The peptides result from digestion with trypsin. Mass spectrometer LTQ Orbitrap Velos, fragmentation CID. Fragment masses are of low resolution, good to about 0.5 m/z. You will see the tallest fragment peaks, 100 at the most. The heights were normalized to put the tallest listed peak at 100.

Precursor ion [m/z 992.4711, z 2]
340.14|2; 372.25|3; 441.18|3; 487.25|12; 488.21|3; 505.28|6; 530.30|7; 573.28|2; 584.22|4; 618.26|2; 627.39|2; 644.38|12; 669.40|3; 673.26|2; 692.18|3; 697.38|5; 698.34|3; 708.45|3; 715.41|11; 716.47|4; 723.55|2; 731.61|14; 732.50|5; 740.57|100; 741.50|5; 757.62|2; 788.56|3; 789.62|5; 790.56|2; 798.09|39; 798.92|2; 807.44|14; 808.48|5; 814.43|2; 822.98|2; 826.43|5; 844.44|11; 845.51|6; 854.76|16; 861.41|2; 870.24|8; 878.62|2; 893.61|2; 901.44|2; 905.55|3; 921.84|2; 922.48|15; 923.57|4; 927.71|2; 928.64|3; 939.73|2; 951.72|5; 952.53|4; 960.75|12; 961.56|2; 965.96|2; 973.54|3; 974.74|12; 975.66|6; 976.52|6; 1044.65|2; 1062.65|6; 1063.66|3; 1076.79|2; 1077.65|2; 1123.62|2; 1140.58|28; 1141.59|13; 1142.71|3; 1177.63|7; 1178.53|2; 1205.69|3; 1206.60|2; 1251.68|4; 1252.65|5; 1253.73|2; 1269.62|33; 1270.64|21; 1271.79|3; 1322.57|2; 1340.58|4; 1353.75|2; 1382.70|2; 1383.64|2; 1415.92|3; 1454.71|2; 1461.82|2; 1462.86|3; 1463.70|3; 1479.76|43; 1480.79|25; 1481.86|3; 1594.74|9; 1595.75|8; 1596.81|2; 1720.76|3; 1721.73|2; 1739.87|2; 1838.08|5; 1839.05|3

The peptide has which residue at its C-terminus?
Lysine (K).

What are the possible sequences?
EFLDPIEM(+15.99)ADYNGNLVK
Confidence: 99%

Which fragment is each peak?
[(740.57, "y13(2+)"), (1479.76, "y13"), (798.09, "y14(2+)"), (1269.62, "y11"), (1140.58, "y10"), (1480.79, "y13 iso1"), (1270.64, "y11 iso1"), (854.76, "y15(2+)"), (922.48, "y8"), (807.44, "y7"), (731.61, "y13-H2O(2+)"), (1141.59, "y10 iso1"), (487.25, "b4-H2O"), (644.38, "y6"), (715.41, "b6"), (844.44, "b7"), (1594.74, "y14"), (1595.75, "y14 iso1"), (530.30, "y5"), (1177.63, "b10"), (1062.65, "b9"), (505.28, "b4"), (845.51, "b7 iso1"), (1252.65, "y11-NH3"), (697.38, "b6-H2O"), (808.48, "y7 iso1"), (826.43, "b7-H2O"), (923.57, "y8 iso1"), (1340.58, "b11"), (716.47, "b6 iso1"), (1251.68, "y11-H2O"), (584.22, "b5-H2O"), (372.25, "b3-H2O"), (973.54, "b8-H2O"), (488.21, "b4-H2O iso1"), (1063.66, "b9 iso1"), (905.55, "y8-NH3"), (1720.76, "b15-H2O"), (1253.73, "y11-NH3 iso1"), (1454.71, "b12"), (1178.53, "b10 iso1"), (1322.57, "b11-H2O"), (1123.62, "y10-NH3"), (1382.70, "y12"), (627.39, "y6-NH3"), (1383.64, "y12 iso1")]

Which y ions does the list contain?
y5, y6, y7, y8, y10, y11, y12, y13, y14 and y15.